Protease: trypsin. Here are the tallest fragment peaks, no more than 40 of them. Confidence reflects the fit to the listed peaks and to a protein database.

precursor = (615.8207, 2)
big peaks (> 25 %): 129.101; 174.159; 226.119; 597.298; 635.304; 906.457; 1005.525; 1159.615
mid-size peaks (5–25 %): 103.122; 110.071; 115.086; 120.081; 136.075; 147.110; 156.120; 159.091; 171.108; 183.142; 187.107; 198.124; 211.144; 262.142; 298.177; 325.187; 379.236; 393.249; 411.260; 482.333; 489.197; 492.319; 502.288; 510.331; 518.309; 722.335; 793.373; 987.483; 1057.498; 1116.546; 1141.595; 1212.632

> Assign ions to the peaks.
120.081 Imm-F; 129.101 y1-H2O; 198.124 a2; 226.119 b2; 262.142 y2; 325.187 b3; 489.197 int(PFED); 635.304 y5; 722.335 y6; 793.373 y7; 906.457 y8; 1005.525 y9

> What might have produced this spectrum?
PQVLASPFEDK
Match confidence: 99%

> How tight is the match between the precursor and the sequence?
Expected m/z 615.8219; deviation -1.9 ppm.

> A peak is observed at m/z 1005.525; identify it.
The peak at m/z 1005.525 is the ion y9, which here means the last 9 residues (VLASPFEDK), charge 1+.